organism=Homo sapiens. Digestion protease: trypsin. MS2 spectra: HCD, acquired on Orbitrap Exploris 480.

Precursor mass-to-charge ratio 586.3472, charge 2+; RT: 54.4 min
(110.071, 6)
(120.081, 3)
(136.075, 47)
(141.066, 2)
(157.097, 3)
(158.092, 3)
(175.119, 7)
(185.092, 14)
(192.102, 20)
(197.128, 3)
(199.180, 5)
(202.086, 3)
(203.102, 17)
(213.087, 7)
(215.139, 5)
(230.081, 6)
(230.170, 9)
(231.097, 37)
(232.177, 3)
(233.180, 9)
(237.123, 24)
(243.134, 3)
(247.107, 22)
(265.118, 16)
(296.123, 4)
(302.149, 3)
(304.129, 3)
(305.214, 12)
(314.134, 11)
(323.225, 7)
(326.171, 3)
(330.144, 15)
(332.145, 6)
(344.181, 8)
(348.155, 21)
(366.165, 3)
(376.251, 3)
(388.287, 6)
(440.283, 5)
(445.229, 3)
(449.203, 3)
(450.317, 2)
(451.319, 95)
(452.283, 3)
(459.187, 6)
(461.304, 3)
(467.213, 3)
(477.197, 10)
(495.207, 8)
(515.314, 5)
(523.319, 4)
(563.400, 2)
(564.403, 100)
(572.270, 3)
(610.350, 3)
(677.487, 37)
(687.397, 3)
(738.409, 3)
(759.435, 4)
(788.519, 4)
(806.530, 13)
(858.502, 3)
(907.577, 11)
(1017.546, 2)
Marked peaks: 451.32 -> y1, 564.40 -> y2, 677.49 -> y3, 806.53 -> y4, 907.58 -> y5, 265.12 -> b2, 366.17 -> b3, 495.21 -> b4, 788.52 -> y4-H2O, 247.11 -> b2-H2O, 348.16 -> b3-H2O, 477.20 -> b4-H2O, 237.12 -> a2, 467.21 -> a4, 185.09 -> internal TT-H2O, 203.10 -> internal TT, 213.09 -> internal TE-H2O, 215.14 -> internal EI-CO, 231.10 -> internal TE, 243.13 -> internal EI, 314.13 -> internal TTE-H2O, 326.17 -> internal TEI-H2O, 332.15 -> internal TTE, 344.18 -> internal TEI, 445.23 -> internal TTEI, 136.08 -> imm Y, 305.21 -> cleaved tag
Best match: YTTEIIK(tmtpro)
Estimated confidence: 0.98
Molecular formula: C48[13C]7H91N9[15N]2O16
Share of listed intensity explained: 75%
Cleavages seen: 5 of 6
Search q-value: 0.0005
Observed mass: 1170.680 Da